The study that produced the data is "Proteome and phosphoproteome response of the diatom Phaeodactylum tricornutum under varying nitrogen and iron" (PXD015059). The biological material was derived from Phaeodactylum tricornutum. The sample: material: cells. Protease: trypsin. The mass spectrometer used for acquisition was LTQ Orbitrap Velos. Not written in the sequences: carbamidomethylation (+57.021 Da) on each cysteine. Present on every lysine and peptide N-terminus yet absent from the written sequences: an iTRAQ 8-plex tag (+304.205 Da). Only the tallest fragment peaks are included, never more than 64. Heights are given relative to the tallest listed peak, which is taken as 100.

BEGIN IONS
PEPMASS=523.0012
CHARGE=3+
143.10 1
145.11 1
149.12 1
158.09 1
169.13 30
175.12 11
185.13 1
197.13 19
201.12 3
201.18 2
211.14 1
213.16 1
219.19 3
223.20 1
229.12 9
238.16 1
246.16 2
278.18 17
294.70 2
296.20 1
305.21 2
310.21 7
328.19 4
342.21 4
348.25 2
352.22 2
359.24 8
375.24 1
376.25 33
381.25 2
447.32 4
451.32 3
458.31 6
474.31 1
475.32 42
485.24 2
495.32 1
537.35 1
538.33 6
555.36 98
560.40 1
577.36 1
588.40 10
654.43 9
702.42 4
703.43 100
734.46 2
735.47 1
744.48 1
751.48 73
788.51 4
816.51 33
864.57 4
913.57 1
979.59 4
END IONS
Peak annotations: y1 +R at 175.12 | y2 +A at 246.16 | y3 +L at 359.24 | y4 +V at 458.31 | y5 +P at 555.36 | y5 2+ at 278.18 | y6 +V at 654.43 | y7 +P at 751.48 | y8 +L at 864.57 | y9 +D at 979.59 | b1 +A at 376.25 | b2 +V at 475.32 | b3 +L at 588.40 | b4 +D at 703.43 | b5 +L at 816.51 | b6 +P at 913.57 | y1-NH3 at 158.09 | y3-NH3 at 342.21 | y5-NH3 at 538.33 | y7-NH3 at 734.46 | a1 at 348.25 | a2 at 447.32 | a5 at 788.51 | int PV-CO at 169.13 | int LA at 185.13 | int PV at 197.13 | int LD-CO at 201.12 | int LP at 211.14 | int VL at 213.16 | int LD at 229.12 | int VPV at 296.20 | int LPV at 310.21 | int VLD at 328.19 | int PVLA at 381.25 | tag ion at 305.21
First choice: AVLDLPVPVLAR
Confidence: 99%
PTMs: only the fixed ones | Molecular formula: C66[13C]7H127N18[15N]O18 | Error: +0.4 ppm | Share of listed intensity explained: 94% | Bond coverage: 11 of 11 | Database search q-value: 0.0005 | From protein: Eukaryotic translation initiation factor 3 subunit K (PHATRDRAFT_33885, B7FU51) | Protein positions: 170-181 | Organism: Phaeodactylum tricornutum | Precursor neutral mass: 1565.982 Da | Stretches of unproven order: none